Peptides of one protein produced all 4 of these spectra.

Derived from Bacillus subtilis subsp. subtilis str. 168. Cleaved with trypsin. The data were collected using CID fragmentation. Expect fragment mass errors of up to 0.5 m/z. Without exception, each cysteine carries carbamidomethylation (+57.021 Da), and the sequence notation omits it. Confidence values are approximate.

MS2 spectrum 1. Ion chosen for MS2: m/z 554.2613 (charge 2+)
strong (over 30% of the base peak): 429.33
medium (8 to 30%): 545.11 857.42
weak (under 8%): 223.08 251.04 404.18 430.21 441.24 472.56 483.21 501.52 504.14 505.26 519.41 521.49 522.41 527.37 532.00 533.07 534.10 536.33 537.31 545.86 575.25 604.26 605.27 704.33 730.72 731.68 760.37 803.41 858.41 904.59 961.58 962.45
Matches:
  YSPGVAEPCK: 0.99
Interpreted peaks:
* 429.33 = y8^2
* 857.42 = y8
* 545.11 = prec-H2O^2
* 604.26 = y5
* 504.14 = b5
* 858.41 = y8 13C
* 404.18 = y3
* 251.04 = b2
* 605.27 = y5 13C
* 704.33 = b7
* 505.26 = b5 13C
* 575.25 = b6

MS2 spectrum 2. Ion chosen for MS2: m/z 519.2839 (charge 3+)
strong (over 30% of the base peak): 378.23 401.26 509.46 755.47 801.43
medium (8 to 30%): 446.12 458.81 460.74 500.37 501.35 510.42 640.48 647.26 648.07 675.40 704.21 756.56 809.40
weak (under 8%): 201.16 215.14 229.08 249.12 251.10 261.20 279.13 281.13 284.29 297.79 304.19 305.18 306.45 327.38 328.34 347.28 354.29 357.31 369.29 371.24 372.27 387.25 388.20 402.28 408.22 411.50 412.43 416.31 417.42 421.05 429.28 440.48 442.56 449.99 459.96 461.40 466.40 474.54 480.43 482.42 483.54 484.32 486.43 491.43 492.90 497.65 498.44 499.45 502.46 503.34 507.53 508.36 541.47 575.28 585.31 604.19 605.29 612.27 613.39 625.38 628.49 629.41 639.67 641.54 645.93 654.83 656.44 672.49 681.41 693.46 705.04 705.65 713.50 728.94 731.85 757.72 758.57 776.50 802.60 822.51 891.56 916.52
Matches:
  VARITVDPEEVAEK: 0.99
Interpreted peaks:
* 401.26 = y7^2
* 755.47 = b7
* 801.43 = y7
* 378.23 = b7^2
* 458.81 = y8^2
* 704.21 = y6
* 640.48 = b6
* 446.12 = y4
* 756.56 = b7 13C
* 575.28 = y5
* 802.60 = y7 13C
* 916.52 = y8
* 641.54 = b6 13C
* 705.04 = y6 13C
* 347.28 = y3

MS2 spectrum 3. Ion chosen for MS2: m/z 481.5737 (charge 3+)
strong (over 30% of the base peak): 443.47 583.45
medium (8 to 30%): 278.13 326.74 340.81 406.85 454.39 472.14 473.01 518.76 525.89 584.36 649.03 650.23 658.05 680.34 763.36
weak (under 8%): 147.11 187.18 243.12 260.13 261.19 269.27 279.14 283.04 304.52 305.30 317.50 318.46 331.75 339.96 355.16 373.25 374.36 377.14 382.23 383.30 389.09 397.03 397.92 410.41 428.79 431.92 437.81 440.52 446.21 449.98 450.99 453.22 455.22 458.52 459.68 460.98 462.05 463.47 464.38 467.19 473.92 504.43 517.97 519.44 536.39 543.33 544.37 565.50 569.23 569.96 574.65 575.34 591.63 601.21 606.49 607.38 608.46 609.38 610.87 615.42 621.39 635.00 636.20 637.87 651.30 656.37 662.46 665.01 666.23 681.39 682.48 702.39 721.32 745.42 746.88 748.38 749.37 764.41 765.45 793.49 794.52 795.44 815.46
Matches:
  DVRATHINEEMK: 0.99
Interpreted peaks:
* 583.45 = b10^2
* 443.47 = y11^3
* 650.23 = y5
* 278.13 = y2
* 340.81 = b6^2
* 680.34 = b6
* 454.39 = b8^2
* 518.76 = b9^2
* 763.36 = y6
* 649.03 = b11^2
* 651.30 = y5 13C
* 543.33 = b5
* 681.39 = b6 13C
* 793.49 = b7
* 764.41 = y6 13C
* 544.37 = b5 13C
* 147.11 = y1
* 794.52 = b7 13C

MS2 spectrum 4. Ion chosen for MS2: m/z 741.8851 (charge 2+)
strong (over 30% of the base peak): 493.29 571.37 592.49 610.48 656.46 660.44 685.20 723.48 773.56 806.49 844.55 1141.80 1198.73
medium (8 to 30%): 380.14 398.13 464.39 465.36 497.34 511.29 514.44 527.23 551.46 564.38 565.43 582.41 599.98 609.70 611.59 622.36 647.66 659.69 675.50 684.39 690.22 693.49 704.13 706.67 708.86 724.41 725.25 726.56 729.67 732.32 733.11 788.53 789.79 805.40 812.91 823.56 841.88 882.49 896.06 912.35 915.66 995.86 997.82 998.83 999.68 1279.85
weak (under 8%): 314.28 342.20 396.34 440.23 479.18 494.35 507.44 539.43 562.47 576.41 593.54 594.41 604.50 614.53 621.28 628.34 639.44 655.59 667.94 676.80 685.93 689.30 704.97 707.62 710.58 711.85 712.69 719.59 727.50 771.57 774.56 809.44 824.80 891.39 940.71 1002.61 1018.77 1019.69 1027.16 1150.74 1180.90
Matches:
  GNIGPEAALPVMEGK: 0.99
Interpreted peaks:
* 660.44 = y6
* 844.55 = y8
* 1141.80 = y11
* 571.37 = y11^2
* 806.49 = b9-NH3
* 656.46 = y13^2
* 1198.73 = y12
* 773.56 = y7
* 693.49 = b8-NH3
* 622.36 = b7-NH3
* 599.98 = y12^2
* 915.66 = y9
* 823.56 = b9
* 1279.85 = b13
* 464.39 = y4
* 639.44 = b7
* 1019.69 = b11
* 774.56 = y7 13C
* 342.20 = b4
* 1002.61 = b11-NH3
* 710.58 = b8
* 314.28 = a4
* 1150.74 = b12

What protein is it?
Bifunctional malic/malolactic enzyme (ytsJ, O34962).

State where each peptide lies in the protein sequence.
YSPGVAEPCK (36-45), GNIGPEAALPVMEGK (77-91), DVRATHINEEMK (330-341), VARITVDPEEVAEK (388-401).

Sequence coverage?
Coverage by residue: 51 of 410 (12%).